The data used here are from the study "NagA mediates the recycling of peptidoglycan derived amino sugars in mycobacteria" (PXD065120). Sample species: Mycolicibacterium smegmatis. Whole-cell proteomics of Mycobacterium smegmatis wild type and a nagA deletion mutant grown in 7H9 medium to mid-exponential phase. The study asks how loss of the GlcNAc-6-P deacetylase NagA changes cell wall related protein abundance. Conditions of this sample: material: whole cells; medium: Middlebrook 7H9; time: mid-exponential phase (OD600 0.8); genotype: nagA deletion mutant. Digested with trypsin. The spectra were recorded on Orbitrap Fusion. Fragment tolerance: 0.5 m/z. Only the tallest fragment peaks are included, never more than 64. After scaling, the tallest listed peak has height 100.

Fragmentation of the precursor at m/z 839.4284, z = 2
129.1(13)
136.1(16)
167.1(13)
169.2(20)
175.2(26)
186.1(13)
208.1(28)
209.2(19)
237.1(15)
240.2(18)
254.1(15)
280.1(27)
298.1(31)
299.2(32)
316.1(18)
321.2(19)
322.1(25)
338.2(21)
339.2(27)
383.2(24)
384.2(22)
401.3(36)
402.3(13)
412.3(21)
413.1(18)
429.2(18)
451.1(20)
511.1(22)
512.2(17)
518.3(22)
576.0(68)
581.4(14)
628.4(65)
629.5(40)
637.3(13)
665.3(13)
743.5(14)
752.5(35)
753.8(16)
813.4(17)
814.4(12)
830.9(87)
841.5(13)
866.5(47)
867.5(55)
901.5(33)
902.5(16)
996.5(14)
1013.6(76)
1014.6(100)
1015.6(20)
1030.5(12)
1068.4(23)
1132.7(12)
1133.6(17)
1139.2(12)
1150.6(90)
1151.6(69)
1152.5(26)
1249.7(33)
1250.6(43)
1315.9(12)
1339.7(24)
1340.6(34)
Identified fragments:
175.2,y1 +R
338.2,y2 +Y
752.5,y6
866.5,y7 +N
1013.6,y8 +F
1150.6,y9 +H
576.0,y9++
1249.7,y10 +V
316.1,b4
429.2,b5 +I
665.3,b7 +VH
1340.6,b13
321.2,y2-NH3
581.4,y4-NH3
996.5,y8-NH3
298.1,b4-H2O
299.2,b4-NH3
412.3,b5-NH3
401.3,a5
637.3,a7
830.9,precursor-H2O++
136.1,immonium Y
1151.6,y9 M+1
Putative peptide: GNSGIVHFNGPFLYR, probability 0.99
Modifications: none
Monoisotopic mass: 1676.8423 Da
Precursor error: -0.0 ppm
Share of listed intensity explained: 46%
Bonds covered: 8 of 14
Source protein: Adenosylmethionine--8-amino-7-oxononanoate transaminase (MSMEG_2450, A0QV52)
Residues: 180-194
Precursor neutral mass: 1676.842 Da